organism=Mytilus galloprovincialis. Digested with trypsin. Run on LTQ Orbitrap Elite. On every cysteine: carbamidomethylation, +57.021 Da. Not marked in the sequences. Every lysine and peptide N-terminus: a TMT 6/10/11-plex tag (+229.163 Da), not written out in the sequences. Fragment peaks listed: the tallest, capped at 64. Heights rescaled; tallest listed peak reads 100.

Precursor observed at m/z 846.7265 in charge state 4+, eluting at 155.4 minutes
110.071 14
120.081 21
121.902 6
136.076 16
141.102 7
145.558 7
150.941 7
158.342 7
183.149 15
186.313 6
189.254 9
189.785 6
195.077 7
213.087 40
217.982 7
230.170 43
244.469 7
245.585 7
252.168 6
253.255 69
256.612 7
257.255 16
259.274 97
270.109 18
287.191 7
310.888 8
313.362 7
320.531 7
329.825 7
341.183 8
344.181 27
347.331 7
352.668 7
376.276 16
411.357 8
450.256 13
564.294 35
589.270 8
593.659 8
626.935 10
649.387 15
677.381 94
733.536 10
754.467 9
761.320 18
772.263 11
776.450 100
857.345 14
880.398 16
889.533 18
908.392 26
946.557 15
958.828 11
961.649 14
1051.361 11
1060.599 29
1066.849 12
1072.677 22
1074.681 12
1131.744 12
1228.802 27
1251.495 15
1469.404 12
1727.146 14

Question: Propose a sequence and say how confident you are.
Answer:
1. GYNIVLGNPDGVNPLSGGSDPGILDKK [0.99]

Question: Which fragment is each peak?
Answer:
136.076	immonium Y
230.170	whole tag
270.109	internal PDG
287.191	b1
376.276	y1
450.256	b2
564.294	b3
649.387	a4
677.381	b4
733.536	y2
776.450	b5
889.533	b6
946.557	b7
961.649	y4
1060.599	b8
1131.744	y6
1228.802	y7